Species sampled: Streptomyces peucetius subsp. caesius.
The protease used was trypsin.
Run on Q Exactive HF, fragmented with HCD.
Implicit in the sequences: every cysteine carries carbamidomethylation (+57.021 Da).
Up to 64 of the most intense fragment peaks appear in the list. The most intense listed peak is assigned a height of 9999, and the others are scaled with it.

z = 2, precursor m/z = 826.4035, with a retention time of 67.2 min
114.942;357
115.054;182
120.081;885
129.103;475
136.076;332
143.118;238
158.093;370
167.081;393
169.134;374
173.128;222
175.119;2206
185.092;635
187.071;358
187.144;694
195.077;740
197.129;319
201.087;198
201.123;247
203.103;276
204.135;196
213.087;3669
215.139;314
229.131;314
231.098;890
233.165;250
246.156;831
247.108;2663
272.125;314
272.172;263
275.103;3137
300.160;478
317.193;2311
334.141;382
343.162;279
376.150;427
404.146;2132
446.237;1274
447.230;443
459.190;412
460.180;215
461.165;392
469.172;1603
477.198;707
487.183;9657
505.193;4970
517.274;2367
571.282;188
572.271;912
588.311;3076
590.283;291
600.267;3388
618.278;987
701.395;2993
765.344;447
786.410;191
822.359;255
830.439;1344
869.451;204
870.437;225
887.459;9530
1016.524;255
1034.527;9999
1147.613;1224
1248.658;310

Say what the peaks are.
* 175.119 = y1+ +R
* 246.156 = y2+ +A
* 317.193 = y3+ +A
* 446.237 = y4+ +E
* 517.274 = y5+ +A
* 588.311 = y6+ +A
* 701.395 = y7+ +L
* 830.439 = y8+ +E
* 887.459 = y9+ +G
* 1034.527 = y10+ +F
* 1147.613 = y11+ +L
* 1248.658 = y12+ +T
* 275.103 = b2+ +(pyro)-QY
* 404.146 = b3+ +E
* 505.193 = b4+ +T
* 618.278 = b5+ +L
* 765.344 = b6+ +F
* 158.093 = y1-NH3+
* 229.131 = y2-NH3+
* 571.282 = y6-NH3+
* 869.451 = y9-H2O+
* 870.437 = y9-NH3+
* 1016.524 = y10-H2O+
* 487.183 = b4-H2O+
* 600.267 = b5-H2O+
* 247.108 = a2+
* 376.150 = a3+
* 477.198 = a4+
* 590.283 = a5+
* 187.071 = internal GE
* 187.144 = internal TL-CO
* 197.129 = internal TL-H2O
* 201.087 = internal AE
* 203.103 = internal ET-CO
* 213.087 = internal ET-H2O
* 215.139 = internal TL
* 231.098 = internal ET
* 272.125 = internal AAE
* 334.141 = internal FGE
* 343.162 = internal AAEA
* 120.081 = F immonium
* 136.076 = Y immonium

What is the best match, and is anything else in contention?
{"(pyro)-QYETLFGELAAEAAR": "firm, 99%"}

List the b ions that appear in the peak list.
b2, b3, b4, b5 and b6.